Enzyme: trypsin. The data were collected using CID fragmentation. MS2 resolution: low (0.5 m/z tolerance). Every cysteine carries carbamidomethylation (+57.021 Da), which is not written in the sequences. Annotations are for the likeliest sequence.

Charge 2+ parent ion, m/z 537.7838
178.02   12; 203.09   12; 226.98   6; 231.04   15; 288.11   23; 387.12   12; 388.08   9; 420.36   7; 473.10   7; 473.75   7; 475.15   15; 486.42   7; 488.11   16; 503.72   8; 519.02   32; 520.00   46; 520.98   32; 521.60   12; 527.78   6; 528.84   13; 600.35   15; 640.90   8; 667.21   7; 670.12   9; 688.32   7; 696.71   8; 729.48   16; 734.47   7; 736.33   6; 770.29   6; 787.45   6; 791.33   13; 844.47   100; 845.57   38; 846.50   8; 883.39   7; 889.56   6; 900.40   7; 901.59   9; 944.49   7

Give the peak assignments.
y2 +IR 288.11
y3 +V 387.12
y4 +V 486.42
y5 +N 600.35
y6 +E 729.48
y7 +D 844.47
y8^2+ +M 488.11
b2 +VM 231.04
b4 +DE 475.15
b6 +NV 688.32
b7 +V 787.45
b8 +I 900.40
b6-18 670.12
b7-17 770.29
b8-17 883.39
a2 203.09
precursor-18^2+ 528.84
y7 isotope 845.57

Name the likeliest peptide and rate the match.
VMDENVVIR
Assignment confidence: very high, 99%

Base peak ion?
You are looking at y7 at m/z 844.47, which corresponds to the last 7 residues (DENVVIR), charge 1+.